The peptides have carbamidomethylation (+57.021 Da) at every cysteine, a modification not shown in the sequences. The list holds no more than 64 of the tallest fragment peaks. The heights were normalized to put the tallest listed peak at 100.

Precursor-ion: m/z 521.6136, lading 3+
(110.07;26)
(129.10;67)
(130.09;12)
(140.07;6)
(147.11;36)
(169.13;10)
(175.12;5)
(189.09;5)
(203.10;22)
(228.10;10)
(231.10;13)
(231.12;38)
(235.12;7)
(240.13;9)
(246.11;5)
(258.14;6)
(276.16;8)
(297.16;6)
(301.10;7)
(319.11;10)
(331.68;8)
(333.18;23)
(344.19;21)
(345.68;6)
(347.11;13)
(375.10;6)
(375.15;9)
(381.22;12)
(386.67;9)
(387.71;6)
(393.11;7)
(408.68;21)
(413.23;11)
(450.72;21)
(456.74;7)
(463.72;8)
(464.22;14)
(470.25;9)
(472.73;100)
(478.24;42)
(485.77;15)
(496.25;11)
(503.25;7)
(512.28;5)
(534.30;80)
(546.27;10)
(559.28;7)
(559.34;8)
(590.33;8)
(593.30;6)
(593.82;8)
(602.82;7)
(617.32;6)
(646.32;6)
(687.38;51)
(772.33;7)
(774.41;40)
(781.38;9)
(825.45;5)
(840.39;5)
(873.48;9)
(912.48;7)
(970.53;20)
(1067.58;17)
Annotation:
147.11  y1 +K
276.16  y2 +E
590.33  y5 +GRT
687.38  y6 +P
344.19  y6^2+
774.41  y7 +S
387.71  y7^2+
873.48  y8 +V
970.53  y9 +P
485.77  y9^2+
1067.58  y10 +P
534.30  y10^2+
602.82  y11^2+ +H
231.10  b2 +TE
496.25  b4 +KH
593.30  b5 +P
297.16  b5^2+
345.68  b6^2+ +P
593.82  b11^2+
129.10  y1-H2O
130.09  y1-NH3
258.14  y2-H2O
478.24  b4-H2O
203.10  a2
235.12  internal HP
110.07  immonium H
Putative IDs:
  TEKHPPVSPGRTEK - 0.99
Modifications: none
Theoretical neutral mass: 1561.8213 Da
Precursor mass error: -1.5 ppm
Backbone bonds with an ion: 11 of 13
Organism: Homo sapiens
Observed mass: 1561.819 Da
Order not fixed by the main ion series: T1-E2, G10-R11

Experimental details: Species: Homo sapiens. Recorded for this sample: clinical group: histologically normal; time: adult; material: frontal cortex; extract: basic reversed-phase peptide fractionation; method: basic reversed-phase fractionation, LTQ Orbitrap Elite; fraction: 05. Enzymatic digestion was performed using trypsin. The data were collected using HCD fragmentation.